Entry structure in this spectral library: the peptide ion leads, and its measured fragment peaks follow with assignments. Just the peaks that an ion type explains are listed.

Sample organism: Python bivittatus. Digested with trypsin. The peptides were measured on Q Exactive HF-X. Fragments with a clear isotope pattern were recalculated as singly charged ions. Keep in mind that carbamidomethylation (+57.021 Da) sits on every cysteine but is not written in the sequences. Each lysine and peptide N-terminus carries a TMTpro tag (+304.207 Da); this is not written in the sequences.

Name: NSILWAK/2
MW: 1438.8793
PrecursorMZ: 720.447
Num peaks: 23
159.092 1 W immonium
305.214 7 whole tag
391.263 2 a1+
419.257 12 b1+
451.320 24 y1+
478.295 2 a2+
488.278 2 b2-H2O+
506.290 18 b2+
522.357 24 y2+
591.379 9 a3+
601.363 4 b3-H2O+
619.374 26 b3+
704.463 2 a4+
708.437 26 y3+
711.442 2 parent-H2O++
732.458 40 b4+
821.521 19 y4+
890.542 6 a5+
918.537 16 b5+
934.605 4 y5+
989.574 13 b6+
1021.636 5 y6+
1439.885 100 parent+
Confidence: high

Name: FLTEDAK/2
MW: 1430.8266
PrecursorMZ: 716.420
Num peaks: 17
120.081 3 F immonium
305.214 21 whole tag
424.288 13 a1+
451.320 22 y1+
452.283 41 b1+
522.358 43 y2+
537.374 2 a2+
565.367 22 b2+
637.384 14 y3+
666.415 10 b3+
766.426 7 y4+
767.462 2 a4+
795.458 11 b4+
867.475 17 y5+
910.485 38 b5+
980.559 12 y6+
1431.834 100 parent+
Confidence: high